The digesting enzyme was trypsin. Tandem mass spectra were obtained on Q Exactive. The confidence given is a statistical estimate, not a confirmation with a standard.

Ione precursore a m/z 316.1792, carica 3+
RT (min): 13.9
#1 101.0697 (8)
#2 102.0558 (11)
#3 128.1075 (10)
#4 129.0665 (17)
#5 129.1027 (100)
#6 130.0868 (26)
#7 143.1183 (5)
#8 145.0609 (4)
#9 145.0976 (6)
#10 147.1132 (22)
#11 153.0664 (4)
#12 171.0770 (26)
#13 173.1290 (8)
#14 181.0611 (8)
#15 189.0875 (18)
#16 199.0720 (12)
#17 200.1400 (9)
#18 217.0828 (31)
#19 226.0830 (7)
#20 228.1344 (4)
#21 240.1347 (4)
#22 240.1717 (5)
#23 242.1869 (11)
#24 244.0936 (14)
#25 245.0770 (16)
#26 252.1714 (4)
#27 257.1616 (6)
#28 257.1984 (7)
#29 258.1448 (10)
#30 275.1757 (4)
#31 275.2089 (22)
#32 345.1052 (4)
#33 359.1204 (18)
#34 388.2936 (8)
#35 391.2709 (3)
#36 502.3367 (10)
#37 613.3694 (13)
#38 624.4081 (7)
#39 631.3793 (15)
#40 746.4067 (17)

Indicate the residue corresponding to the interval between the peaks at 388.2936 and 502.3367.
Taking the difference yields 114.0431, in agreement with asparagine (N), residue mass 114.0429.

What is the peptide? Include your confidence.
VTDENLKK
Posterior probability: 99%

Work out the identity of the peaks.
y1-18 at 129.1027, y1-17 at 130.0868, y2 at 275.2089, y1 at 147.1132, int. DEN at 359.1204, y6 at 746.4067, y5 at 631.3793, y5-18 at 613.3694, imm E at 102.0558, y4 at 502.3367, a2 at 173.1290, y3 at 388.2936, y2-18 at 257.1984